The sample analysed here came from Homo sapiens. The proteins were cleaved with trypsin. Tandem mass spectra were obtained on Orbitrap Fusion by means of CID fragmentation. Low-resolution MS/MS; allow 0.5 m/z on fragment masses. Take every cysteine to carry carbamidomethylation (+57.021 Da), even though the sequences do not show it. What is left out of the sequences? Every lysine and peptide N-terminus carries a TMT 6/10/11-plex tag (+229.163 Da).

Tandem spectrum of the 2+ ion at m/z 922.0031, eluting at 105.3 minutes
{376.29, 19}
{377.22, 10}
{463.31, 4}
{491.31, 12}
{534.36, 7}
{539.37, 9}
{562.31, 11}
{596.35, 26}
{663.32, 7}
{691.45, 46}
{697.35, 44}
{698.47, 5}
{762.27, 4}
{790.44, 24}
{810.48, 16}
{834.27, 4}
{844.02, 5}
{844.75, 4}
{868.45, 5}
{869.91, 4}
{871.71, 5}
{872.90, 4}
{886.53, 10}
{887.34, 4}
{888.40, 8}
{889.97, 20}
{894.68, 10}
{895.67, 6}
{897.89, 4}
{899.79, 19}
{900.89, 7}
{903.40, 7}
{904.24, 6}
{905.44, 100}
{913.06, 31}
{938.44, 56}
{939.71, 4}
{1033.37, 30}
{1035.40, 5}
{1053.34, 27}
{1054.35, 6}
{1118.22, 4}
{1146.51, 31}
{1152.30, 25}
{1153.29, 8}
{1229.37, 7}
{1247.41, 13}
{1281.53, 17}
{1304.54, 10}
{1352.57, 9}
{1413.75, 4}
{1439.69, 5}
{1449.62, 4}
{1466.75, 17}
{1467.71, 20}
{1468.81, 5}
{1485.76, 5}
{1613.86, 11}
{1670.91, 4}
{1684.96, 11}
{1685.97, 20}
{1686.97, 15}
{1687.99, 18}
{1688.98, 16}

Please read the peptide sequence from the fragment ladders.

The precursor ion (m/z 922.0031, charge 2+) has a neutral mass of 1841.992 Da.

In the y series, reading runs from the C-terminus and begins at water plus a proton (19.018):
y1 376.29: +357.27 = K(+229.16)
y2 539.37: +163.08 = Y
y3 596.35: +56.98 = G
y4 697.35: +101.00 = T
y5 810.48: +113.13 = L/I
y6 938.44: +127.96 = Q
y(n) 1281.53: +343.09 = a gap of unknown composition
y(n) 1352.57: +71.04 = A
y(n) 1466.75: +114.18 = N
What is left from the last y ion to MH+: 376.25 = F with the terminal +229.16

From a start of one proton (1.007), the b ions read from the N-terminal end:
b1 377.22: +376.21 = F with the terminal +229.16
b2 491.31: +114.09 = N
b3 562.31: +71.00 = A
b4 691.45: +129.14 = E
b5 790.44: +98.99 = V
b6 905.44: +115.00 = D
b7 1033.37: +127.93 = Q
b8 1146.51: +113.14 = L/I
b10 1304.54: +158.03 = perhaps A + S, or G + T (order unknown)
b11 1467.71: +163.17 = Y
Subtracting water and the last b ion from MH+: 357.28 = K(+229.16)

Sequence matched: FNAEVDQITGYK (theoretical mass 1841.993 Da). Note that the steps do not separate L from I.

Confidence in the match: 0.99
Peak identities: 376.29 -> y_1, 377.22 -> b_1, 463.31 -> a_2, 491.31 -> b_2, 534.36 -> a_3, 539.37 -> y_2, 562.31 -> b_3, 596.35 -> y_3, 663.32 -> a_4, 691.45 -> b_4, 697.35 -> y_4, 698.47 -> y_4 iso1, 762.27 -> a_5, 790.44 -> b_5, 810.48 -> y_5, 888.40 -> b_6-NH3, 905.44 -> b_6, 913.06 -> prec-H2O(2+), 938.44 -> y_6, 1033.37 -> b_7, 1146.51 -> b_8, 1281.53 -> y_9, 1304.54 -> b_10, 1352.57 -> y_10, 1439.69 -> a_11, 1466.75 -> y_11, 1467.71 -> b_11, 1468.81 -> b_11 iso1